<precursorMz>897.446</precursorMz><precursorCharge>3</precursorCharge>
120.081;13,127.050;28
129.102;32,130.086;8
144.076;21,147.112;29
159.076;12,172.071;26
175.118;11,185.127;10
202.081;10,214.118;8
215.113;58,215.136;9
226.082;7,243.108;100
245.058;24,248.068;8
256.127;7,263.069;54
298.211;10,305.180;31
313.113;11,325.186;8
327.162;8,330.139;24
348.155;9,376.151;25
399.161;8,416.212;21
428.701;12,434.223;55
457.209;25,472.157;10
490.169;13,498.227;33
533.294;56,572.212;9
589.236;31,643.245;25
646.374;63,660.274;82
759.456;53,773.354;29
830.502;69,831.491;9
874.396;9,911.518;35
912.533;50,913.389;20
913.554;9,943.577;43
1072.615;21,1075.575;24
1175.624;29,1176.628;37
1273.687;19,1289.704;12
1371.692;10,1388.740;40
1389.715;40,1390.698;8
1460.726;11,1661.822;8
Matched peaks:
147.112 y1
305.180 y3
434.223 y4
533.294 y5
646.374 y6
759.456 y7
830.502 y8
943.577 y9
1072.615 y10
1273.687 y12
172.071 b1
243.108 b2
330.139 b3
490.169 b4
589.236 b5
660.274 b6
773.354 b7
874.396 b8
129.102 y1-H2O
130.086 y1-NH3
416.212 y4-H2O
1371.692 y13-NH3
226.082 b2-NH3
313.113 b3-NH3
472.157 b4-H2O
572.212 b5-NH3
643.245 b6-NH3
144.076 a1
215.113 a2
159.076 int. AS
185.127 int. AL
202.081 int. NS
214.118 int. VN
215.136 int. LT
248.068 int. SC[+57.0215]
298.211 int. LAL
Sequences that fit:
1. [+57.0215]-NASC[+57.0215]VALTGVNSADSNELALLVESAK, medium
Observed mass: 2689.316 Da

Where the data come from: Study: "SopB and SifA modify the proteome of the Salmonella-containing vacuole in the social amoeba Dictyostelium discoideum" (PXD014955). Organisms in this study: Dictyostelium discoideum and Salmonella enterica subsp. enterica serovar Typhimurium str. 14028S. Peptides were generated by digestion with trypsin. Mass spectrometer: Q Exactive. Fragmentation method: HCD.